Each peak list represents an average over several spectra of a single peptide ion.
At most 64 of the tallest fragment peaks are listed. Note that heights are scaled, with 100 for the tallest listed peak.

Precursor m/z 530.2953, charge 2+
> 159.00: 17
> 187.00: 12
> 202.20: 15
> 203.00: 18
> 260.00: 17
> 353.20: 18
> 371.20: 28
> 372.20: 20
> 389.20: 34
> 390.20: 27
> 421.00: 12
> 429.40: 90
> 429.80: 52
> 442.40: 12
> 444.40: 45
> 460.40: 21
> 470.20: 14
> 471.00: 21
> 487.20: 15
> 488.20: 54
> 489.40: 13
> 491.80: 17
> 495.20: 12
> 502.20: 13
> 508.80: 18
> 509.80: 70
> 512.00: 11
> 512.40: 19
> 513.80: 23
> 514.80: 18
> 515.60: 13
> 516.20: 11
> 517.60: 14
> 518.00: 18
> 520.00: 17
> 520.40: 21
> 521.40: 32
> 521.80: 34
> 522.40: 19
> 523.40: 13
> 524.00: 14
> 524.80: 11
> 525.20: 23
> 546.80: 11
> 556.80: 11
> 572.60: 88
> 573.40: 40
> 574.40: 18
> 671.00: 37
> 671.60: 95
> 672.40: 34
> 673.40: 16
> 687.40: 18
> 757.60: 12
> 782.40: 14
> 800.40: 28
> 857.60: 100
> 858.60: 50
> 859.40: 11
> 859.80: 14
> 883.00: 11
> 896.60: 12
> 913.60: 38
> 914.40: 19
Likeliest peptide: SDWVQAIIK (prob. 99%)
Cleavages seen: 7 of 8 | Residues the ladder does not order: S1-D2
What each peak is: y_4 at 444.40 | y_5 at 572.60 | y_6 at 671.60 | y_7 at 857.60 | y_7++ at 429.40 | b_2 at 203.00 | b_3 at 389.20 | b_4 at 488.20 | b_6 at 687.40 | b_7 at 800.40 | b_8 at 913.60 | b_3-H2O at 371.20 | b_4-H2O at 470.20 | b_7-H2O at 782.40 | b_8-NH3 at 896.60 | p-H2O++ at 521.40 | imm(W) at 159.00 | b_4 isotope at 489.40 | y_5 isotope at 573.40 | y_6 isotope at 672.40 | y_7 isotope at 858.60 | b_8 isotope at 914.40

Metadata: The analysed material came from Danio rerio. Fragmentation: CID. MS2 resolution: low (0.5 m/z tolerance).